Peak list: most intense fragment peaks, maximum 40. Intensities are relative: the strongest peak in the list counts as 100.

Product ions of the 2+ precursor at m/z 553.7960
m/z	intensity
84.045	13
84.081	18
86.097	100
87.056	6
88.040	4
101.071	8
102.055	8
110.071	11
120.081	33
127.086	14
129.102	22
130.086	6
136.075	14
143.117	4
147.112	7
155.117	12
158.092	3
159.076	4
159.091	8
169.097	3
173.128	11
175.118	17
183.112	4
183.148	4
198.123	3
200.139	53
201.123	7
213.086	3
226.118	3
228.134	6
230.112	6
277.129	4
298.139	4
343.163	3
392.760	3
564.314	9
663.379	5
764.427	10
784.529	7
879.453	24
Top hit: (cam)-GIDTVLFER [favoured]
What each peak is: 84.045 (imm E-H2O); 86.097 (imm L/I); 87.056 (a1); 88.040 (imm D); 102.055 (imm E); 120.081 (imm F); 158.092 (y1-NH3); 173.128 (int. TV-CO); 175.118 (y1); 183.112 (int. TV-H2O); 200.139 (a2); 201.123 (int. TV); 228.134 (b2); 343.163 (b3); 564.314 (y4); 663.379 (y5); 764.427 (y6); 879.453 (y7)

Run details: Organism(s): Phaeodactylum tricornutum. Recorded for this sample: material: cells. Proteins were subjected to digestion with trypsin. Data acquired on Q Exactive Plus.